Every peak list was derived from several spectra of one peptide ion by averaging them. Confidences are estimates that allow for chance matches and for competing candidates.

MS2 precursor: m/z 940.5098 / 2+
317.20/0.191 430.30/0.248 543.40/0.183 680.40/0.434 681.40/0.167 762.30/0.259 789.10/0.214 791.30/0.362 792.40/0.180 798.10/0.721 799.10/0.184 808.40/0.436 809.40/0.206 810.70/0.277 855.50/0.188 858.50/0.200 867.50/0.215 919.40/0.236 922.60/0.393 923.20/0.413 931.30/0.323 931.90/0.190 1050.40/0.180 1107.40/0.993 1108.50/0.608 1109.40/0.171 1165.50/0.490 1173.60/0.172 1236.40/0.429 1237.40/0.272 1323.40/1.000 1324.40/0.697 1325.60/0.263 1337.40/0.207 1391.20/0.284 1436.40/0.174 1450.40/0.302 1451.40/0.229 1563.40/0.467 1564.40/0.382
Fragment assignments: [(317.20, "y3 +GLK"), (430.30, "y4 +L"), (543.40, "y5 +L"), (680.40, "y6 +H"), (808.40, "y7 +Q"), (1050.40, "y9 +LE"), (1107.40, "y10 +G"), (1236.40, "y11 +E"), (1323.40, "y12 +S"), (1436.40, "y13 +L"), (762.30, "y14²⁺ +S"), (798.10, "y15²⁺ +A"), (855.50, "y16²⁺ +D"), (1337.40, "b13"), (1450.40, "b14 +L"), (1563.40, "b15 +L"), (810.70, "b16²⁺ +G"), (867.50, "b17²⁺ +L"), (919.40, "y8-H2O"), (931.30, "prec-H2O²⁺"), (681.40, "y6 iso1"), (809.40, "y7 iso1"), (1108.50, "y10 iso1"), (1237.40, "y11 iso1"), (1324.40, "y12 iso1"), (1451.40, "b14 iso1"), (1564.40, "b15 iso1")]
Possible sequences:
1) LGDASLSEGLEQHLLGLK (99%)
PTMs: none | Molecular formula: C82H138N22O28 | Protein: FKBP-type 16 kDa peptidyl-prolyl cis-trans isomerase (fkpB, P0AEM0) | Protein positions: 39-56 | Order not fixed by the main ion series: L1-G2, L10-E11

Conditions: Sample source (organism): Escherichia coli. MS2 fragmentation method: CID. Expect fragment mass errors of up to 0.5 m/z.